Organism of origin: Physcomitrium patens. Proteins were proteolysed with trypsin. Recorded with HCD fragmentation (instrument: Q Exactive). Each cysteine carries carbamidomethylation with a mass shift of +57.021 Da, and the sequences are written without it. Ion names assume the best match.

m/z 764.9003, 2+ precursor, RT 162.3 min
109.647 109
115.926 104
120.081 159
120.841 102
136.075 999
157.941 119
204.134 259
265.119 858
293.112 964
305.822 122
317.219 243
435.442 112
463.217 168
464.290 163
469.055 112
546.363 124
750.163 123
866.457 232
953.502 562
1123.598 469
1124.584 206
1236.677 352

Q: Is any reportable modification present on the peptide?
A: No modifications to list.

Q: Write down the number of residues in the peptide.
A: Its length is 14 residues.

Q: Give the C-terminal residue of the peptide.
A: Lysine, symbol K.

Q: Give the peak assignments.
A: 120.081 [imm. F]; 136.075 [imm. Y]; 204.134 [y2]; 265.119 [a2]; 293.112 [b2]; 317.219 [y3]; 463.217 [b4]; 464.290 [y4]; 866.457 [y8]; 953.502 [y9]; 1123.598 [y11]; 1236.677 [y12]

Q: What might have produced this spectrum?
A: {"YELGLSSSDLFLGK": "99%"}

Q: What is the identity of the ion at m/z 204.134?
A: m/z 204.134 is labelled y2, which refers to the last 2 residues (GK), charge 1+.

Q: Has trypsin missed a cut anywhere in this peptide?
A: Missed sites: 0.

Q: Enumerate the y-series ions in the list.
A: y2, y3, y4, y8, y9, y11 and y12.